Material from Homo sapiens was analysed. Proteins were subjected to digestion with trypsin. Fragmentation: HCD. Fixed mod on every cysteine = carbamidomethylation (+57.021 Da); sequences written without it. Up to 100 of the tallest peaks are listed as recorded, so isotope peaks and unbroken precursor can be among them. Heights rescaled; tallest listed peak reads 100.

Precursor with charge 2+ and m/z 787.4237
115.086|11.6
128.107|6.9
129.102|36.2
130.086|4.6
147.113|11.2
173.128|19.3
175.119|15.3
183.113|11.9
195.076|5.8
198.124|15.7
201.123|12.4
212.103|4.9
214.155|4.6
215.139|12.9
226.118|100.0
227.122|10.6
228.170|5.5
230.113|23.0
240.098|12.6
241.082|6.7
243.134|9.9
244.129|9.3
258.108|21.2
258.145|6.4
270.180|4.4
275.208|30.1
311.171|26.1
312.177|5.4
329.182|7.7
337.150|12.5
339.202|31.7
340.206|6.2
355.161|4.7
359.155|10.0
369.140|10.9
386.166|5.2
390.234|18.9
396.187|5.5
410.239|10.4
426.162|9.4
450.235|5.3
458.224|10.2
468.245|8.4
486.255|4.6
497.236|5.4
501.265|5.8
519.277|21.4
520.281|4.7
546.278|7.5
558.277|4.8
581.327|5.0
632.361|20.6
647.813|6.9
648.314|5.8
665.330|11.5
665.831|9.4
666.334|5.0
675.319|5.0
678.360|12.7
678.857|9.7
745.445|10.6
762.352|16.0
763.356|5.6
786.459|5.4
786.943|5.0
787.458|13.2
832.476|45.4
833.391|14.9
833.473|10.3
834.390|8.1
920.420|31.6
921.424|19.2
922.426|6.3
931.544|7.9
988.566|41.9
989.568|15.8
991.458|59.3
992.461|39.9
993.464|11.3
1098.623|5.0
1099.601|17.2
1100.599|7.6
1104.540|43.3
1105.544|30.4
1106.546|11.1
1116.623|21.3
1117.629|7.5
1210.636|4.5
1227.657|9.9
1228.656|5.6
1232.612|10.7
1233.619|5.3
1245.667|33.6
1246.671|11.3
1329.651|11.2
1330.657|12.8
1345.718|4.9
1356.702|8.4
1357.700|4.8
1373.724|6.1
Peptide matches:
1) VTQEQGVSLLEDKK - secure, 99%
PTMs: none | Chemical formula: C67H116N18O25 | Calculated monoisotopic mass: 1572.8359 Da | Mass error: -1.9 ppm | Observed mass: 1572.833 Da | Order not shown by the fragments: V1-T2
Annotation:
129.102: y1-H2O
130.086: y1-NH3
147.113: y1
173.128: a2
183.113: b2-H2O
201.123: b2
226.118: int GVS-H2O
227.122: int GVS-H2O isotope
244.129: int GVS
275.208: y2
311.171: b3-H2O
312.177: b3-H2O isotope
329.182: b3
359.155: int TQE
386.166: int QEQ
390.234: y3
458.224: b4
486.255: int LEDK
501.265: y4-H2O
519.277: y4
520.281: y4 isotope
632.361: y5
678.360: y12-H2O++
678.857: y12-H2O++ isotope
745.445: y6
832.476: y7
833.473: y7 isotope
931.544: y8
988.566: y9
989.568: y9 isotope
1098.623: y10-H2O
1099.601: y10-NH3
1100.599: y10-NH3 isotope
1116.623: y10
1117.629: y10 isotope
1227.657: y11-H2O
1228.656: y11-H2O isotope
1245.667: y11
1246.671: y11 isotope
1356.702: y12-NH3
1357.700: y12-NH3 isotope
1373.724: y12